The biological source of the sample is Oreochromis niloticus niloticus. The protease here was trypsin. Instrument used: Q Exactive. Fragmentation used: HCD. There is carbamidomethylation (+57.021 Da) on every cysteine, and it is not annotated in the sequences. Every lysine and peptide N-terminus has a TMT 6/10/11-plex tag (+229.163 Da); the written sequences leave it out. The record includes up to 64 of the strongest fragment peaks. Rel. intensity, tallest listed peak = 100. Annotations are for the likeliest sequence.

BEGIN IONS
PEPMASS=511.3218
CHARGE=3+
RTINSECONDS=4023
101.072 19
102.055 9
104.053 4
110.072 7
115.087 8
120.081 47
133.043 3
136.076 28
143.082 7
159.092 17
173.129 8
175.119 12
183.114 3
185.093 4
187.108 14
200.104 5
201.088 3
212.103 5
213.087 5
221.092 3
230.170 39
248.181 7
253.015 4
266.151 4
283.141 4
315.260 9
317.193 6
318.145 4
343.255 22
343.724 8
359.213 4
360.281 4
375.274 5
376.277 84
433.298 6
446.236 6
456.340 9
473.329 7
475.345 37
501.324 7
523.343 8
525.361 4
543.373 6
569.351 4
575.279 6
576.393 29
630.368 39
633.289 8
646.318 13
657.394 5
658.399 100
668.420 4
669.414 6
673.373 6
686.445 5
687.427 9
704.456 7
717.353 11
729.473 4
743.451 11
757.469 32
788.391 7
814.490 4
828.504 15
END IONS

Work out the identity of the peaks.
| m/z | ion |
|---|---|
| 376.277 | y1 |
| 475.345 | y2 |
| 576.393 | y3 |
| 704.456 | y4 |
| 343.255 | b1 |
| 456.340 | b2 |
| 543.373 | b3 |
| 658.399 | b4 |
| 757.469 | b5 |
| 828.504 | b6 |
| 686.445 | y4-H2O |
| 687.427 | y4-NH3 |
| 343.724 | y4-H2O^2+ |
| 525.361 | b3-H2O |
| 315.260 | a1 |
| 729.473 | a5 |
| 200.104 | internal AQ |
| 101.072 | imm(Q) |
| 230.170 | cleaved tag |

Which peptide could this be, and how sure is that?
LLSDVAQTVK - 99%
Probably co-isolated: ISAEIAAAEEAAR, charge 3, m/z 510.95; its peaks: y1 175.119, y3 317.193, y4 446.236, b3 501.324, y5 575.279, b4 630.368, y6 646.318, y7 717.353, b5 743.451, y8 788.391, b6 814.490